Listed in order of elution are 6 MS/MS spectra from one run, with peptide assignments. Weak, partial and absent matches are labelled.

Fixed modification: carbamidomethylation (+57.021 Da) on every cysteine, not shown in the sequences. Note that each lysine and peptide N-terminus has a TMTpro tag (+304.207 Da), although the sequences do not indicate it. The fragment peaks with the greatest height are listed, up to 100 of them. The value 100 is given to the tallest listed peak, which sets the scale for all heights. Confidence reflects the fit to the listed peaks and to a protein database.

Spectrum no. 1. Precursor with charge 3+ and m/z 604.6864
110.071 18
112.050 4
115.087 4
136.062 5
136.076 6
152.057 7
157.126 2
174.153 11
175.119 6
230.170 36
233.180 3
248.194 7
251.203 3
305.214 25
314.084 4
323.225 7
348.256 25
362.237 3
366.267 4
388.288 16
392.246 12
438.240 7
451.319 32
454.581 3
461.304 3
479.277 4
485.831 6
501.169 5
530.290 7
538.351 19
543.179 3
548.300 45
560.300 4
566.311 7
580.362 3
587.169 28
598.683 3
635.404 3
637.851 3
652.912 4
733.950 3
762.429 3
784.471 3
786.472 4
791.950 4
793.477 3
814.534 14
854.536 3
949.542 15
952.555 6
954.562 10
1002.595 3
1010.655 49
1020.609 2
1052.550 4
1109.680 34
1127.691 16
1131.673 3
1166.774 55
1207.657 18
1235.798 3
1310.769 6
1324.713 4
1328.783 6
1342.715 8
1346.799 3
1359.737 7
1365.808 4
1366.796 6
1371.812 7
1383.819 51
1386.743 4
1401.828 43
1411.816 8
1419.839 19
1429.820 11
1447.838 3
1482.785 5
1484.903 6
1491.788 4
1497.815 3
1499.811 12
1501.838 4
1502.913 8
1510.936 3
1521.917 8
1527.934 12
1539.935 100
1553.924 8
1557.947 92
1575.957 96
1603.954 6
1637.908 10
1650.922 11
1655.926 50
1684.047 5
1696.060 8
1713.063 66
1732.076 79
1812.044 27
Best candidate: SSS[Phospho]PVKSK (confidence 90%)
Bond coverage: 6 of 7
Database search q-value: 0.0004
From protein: MAP7 domain-containing protein 2 (Map7d2, D4A4L4)
Neutral mass: 1811.037 Da
Interpreted peaks:
305.214 intact tag
392.246 b1
451.319 y1
479.277 b2
485.831 y3^2
538.351 y2
548.300 b3-H3PO4
598.683 p-H2O^3
637.851 b6^2
1166.774 y5
1235.798 y6-H3PO4
1812.044 p

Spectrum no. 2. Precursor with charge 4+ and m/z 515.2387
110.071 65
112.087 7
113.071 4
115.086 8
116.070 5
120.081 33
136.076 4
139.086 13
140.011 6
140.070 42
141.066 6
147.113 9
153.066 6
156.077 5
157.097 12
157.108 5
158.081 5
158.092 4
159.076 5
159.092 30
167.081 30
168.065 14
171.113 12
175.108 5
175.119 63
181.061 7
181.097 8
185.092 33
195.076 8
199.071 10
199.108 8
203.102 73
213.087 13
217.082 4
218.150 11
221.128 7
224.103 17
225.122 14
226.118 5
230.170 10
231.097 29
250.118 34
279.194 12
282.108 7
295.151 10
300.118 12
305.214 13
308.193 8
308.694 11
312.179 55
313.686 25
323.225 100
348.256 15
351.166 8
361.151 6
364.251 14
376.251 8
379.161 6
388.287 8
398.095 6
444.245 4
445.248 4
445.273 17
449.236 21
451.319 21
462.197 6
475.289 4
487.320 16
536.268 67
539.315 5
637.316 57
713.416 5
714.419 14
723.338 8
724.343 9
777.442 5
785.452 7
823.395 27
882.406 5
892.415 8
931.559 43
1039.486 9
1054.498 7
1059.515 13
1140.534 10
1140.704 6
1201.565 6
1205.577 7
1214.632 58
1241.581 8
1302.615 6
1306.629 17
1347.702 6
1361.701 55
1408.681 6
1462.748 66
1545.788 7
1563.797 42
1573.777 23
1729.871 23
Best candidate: TESPTTFS[Phospho]WTSHHR (confidence 70%) / TES[Phospho]PTTFSWTSHHR (confidence 15%) / TESPTT[Phospho]FSWTSHHR (confidence 5%)
Same sequence; the site is what is uncertain.
From protein: Junctophilin (Jph3, D3ZWH2)
Neutral mass: 2056.926 Da
Interpreted peaks, assuming the first:
110.071 H immonium
112.087 R-NH3 immonium
120.081 F immonium
157.108 y1-H2O
158.092 y1-NH3
159.092 W immonium
175.119 y1
225.122 y3^2
295.151 y2-NH3
305.214 intact tag
312.179 y2
449.236 y3
536.268 y4
637.316 y5
823.395 y6
892.415 y7-H3PO4
1039.486 y8-H3PO4
1140.534 y9-H3PO4
1241.581 y10-H3PO4

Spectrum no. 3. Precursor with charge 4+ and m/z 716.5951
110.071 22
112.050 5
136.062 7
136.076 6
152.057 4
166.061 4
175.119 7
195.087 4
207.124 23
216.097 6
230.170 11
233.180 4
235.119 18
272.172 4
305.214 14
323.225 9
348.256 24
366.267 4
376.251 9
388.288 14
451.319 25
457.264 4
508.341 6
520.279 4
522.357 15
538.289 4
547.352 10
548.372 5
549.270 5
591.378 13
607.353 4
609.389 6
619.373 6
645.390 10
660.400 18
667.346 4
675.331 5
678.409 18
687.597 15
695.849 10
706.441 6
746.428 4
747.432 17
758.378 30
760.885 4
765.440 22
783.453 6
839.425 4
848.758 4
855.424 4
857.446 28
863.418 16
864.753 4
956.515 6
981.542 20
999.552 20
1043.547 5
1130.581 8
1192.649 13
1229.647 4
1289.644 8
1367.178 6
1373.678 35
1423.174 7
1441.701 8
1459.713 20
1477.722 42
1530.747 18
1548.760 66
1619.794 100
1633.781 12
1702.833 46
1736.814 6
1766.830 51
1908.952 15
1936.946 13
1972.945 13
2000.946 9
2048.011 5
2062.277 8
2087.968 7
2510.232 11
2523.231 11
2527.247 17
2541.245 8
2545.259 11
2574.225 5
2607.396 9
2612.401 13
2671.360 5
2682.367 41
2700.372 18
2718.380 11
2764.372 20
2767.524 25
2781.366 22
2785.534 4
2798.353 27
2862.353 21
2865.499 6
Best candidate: YRPGYSSSSTSAAM[Oxidation]PHSS[Phospho]SAK (confidence 75%) / YRPGYSSSSTSAAM[Oxidation]PHSSS[Phospho]AK (confidence 20%)
Same sequence; the site is what is uncertain.
From protein: Palmitoyltransferase ZDHHC5 (Zdhhc5, Q2THW7)
Neutral mass: 2862.351 Da
Interpreted peaks, assuming the first:
110.071 H immonium
136.076 Y immonium
207.124 PH-CO internal
235.119 PH internal
305.214 intact tag
451.319 y1
522.357 y2
549.270 y7^2
591.378 y3-H2O
607.353 b2-NH3
609.389 y3
678.409 y4-H3PO4
695.849 b10^2
758.378 y4-H2O
765.440 y5-H3PO4
863.418 y5
999.552 y7-H3PO4
1289.644 b9
1459.713 b11-H2O
1477.722 b11
1530.747 b12-H2O
1548.760 b12
1619.794 b13
1702.833 b14-CH4SO
1766.830 b14
1936.946 b16-CH4SO
1972.945 a16
2000.946 b16
2087.968 b17

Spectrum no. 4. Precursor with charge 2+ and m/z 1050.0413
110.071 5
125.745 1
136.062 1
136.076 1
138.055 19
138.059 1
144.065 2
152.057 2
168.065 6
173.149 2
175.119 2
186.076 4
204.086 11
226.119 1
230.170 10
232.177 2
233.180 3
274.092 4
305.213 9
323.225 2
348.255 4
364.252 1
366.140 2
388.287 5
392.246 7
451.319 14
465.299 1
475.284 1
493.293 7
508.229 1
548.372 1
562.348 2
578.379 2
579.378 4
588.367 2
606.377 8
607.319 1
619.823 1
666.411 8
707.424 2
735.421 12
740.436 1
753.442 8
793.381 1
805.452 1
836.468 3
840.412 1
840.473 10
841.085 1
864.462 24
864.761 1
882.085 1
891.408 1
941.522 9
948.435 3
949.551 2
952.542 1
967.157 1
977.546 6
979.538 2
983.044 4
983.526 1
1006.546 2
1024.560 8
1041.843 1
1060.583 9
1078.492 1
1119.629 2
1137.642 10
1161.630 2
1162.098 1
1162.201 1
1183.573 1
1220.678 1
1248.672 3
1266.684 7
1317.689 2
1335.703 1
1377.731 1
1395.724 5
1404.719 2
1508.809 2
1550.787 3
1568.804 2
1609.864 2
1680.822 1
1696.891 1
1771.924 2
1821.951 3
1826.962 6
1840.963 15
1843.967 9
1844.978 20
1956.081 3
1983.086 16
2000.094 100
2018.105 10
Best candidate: STIEEIT[Phospho]TSSSQK (confidence 99%)
Bond coverage: 12 of 12
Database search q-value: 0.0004
From protein: Alpha-internexin (Ina, P23565)
Neutral mass: 2098.068 Da
Interpreted peaks:
305.213 intact tag
364.252 a1
392.246 b1
451.319 y1
465.299 a2
475.284 b2-H2O
493.293 b2
562.348 y2-NH3
578.379 a3
579.378 y2
588.367 b3-H2O
606.377 b3
666.411 y3
707.424 a4
735.421 b4
753.442 y4
836.468 a5
840.473 y5
864.462 b5
941.522 y6
949.551 a6
977.546 b6
1024.560 y7-H3PO4
1060.583 b7-H3PO4
1137.642 y8-H3PO4
1161.630 b8-H3PO4
1248.672 b9-H3PO4
1266.684 y9-H3PO4
1335.703 b10-H3PO4
1395.724 y10-H3PO4
1508.809 y11-H3PO4
1550.787 b12-H3PO4
1609.864 y12-H3PO4

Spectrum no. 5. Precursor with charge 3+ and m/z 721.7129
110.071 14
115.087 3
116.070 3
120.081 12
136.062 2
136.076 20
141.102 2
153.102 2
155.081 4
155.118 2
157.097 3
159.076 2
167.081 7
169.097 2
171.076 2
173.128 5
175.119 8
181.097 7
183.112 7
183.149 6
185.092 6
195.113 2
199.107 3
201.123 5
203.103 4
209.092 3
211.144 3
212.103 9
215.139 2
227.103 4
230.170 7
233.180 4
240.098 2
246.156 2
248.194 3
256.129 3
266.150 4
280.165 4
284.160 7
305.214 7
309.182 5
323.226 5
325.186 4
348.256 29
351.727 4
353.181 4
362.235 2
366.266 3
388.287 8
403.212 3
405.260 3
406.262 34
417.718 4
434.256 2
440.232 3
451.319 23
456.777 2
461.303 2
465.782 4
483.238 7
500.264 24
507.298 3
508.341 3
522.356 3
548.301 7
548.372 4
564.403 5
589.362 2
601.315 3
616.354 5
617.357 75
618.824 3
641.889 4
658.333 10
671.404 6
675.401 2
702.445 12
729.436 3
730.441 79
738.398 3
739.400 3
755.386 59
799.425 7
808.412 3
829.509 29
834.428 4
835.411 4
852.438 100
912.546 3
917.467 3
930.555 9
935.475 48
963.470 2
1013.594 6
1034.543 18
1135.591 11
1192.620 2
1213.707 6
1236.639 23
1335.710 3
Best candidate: TPNIVTTVT[Phospho]PPGTPPMR (confidence 98%)
Bond coverage: 12 of 16
From protein: Kinase suppressor of ras 2 (Ksr2, M0RBD3)
Neutral mass: 2162.117 Da
Interpreted peaks:
155.081 PG internal
159.076 GT internal
173.128 VT-CO internal
175.119 y1
181.097 TP-H2O internal
183.112 VT-H2O internal
185.092 TT-H2O internal
195.113 PP internal
199.107 TP internal
201.123 VT internal
203.103 TT internal
212.103 PN internal
256.129 PGT internal
305.214 intact tag
325.186 PNI internal
353.181 PPGT internal
403.212 y3
406.262 b1
417.718 y8-H2O^2
483.238 y4-NH3
500.264 y4
589.362 a3
601.315 y5
617.357 b3
618.824 y12-H3PO4^2
658.333 y6
702.445 a4
730.441 b4
755.386 y7
829.509 b5
834.428 y8-H2O
835.411 y8-NH3
852.438 y8
912.546 b6-H2O
930.555 b6
935.475 y9-H3PO4
1013.594 b7-H2O
1034.543 y10-H3PO4
1135.591 y11-H3PO4
1213.707 b9-H3PO4
1236.639 y12-H3PO4
1335.710 y13-H3PO4

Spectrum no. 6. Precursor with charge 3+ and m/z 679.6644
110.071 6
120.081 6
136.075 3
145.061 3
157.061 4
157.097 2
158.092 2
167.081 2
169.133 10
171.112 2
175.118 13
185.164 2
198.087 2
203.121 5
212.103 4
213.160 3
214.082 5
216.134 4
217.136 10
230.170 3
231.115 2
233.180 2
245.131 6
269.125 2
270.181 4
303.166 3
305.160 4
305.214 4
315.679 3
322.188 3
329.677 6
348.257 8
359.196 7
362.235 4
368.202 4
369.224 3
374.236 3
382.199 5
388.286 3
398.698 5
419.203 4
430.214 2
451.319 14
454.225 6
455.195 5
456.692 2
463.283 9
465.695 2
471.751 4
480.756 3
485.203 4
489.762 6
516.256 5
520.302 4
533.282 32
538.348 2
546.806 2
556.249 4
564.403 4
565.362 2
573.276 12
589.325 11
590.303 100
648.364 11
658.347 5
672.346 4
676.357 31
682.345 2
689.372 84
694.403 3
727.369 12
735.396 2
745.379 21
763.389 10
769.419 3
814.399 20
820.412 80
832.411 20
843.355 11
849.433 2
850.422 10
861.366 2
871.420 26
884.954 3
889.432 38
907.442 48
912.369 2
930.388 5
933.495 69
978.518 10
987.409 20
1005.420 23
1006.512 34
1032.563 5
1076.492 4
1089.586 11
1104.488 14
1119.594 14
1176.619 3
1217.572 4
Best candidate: GTGS[Phospho]SSSGVLMVGPNFR (confidence 80%) / GTGSS[Phospho]SSGVLMVGPNFR (confidence 15%)
Same sequence; the site is what is uncertain.
From protein: Casein kinase I isoform gamma-3 (Csnk1g3, Q62763)
Neutral mass: 2035.971 Da
Interpreted peaks, assuming the first:
120.081 F immonium
145.061 SG internal
157.097 GV internal
158.092 y1-NH3
175.118 y1
185.164 VL-CO internal
203.121 MV-CO internal
212.103 PN internal
213.160 VL internal
217.136 LM-CO internal
231.115 MV internal
245.131 LM internal
269.125 GPN internal
270.181 GVL internal
305.160 y2-NH3
305.214 intact tag
322.188 y2
362.235 b1
419.203 y3-NH3
463.283 b2
516.256 y4-NH3
520.302 b3
533.282 y4
573.276 y5-NH3
589.325 b4-H3PO4
590.303 y5
672.346 y6-NH3
676.357 b5-H3PO4
689.372 y6
763.389 b6-H3PO4
820.412 y7
843.355 b6-H2O
850.422 b7-H3PO4
861.366 b6
907.442 b8-H3PO4
930.388 b7-H2O
933.495 y8
987.409 b8-H2O
1005.420 b8
1006.512 b9-H3PO4
1032.563 y9
1076.492 a9
1089.586 y10
1104.488 b9
1119.594 b10-H3PO4
1176.619 y11
1217.572 b10

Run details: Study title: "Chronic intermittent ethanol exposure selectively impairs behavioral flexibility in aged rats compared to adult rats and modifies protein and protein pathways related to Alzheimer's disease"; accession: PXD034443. Sampled organism(s): Rattus norvegicus. Sample details: material: hippocampus; time: aged (70 weeks old at start); extract: phosphopeptide enrichment; tmt mix: ethanol gavage and water gavage rats; fraction: 4. The sample was digested using trypsin. Acquired on Q Exactive HF.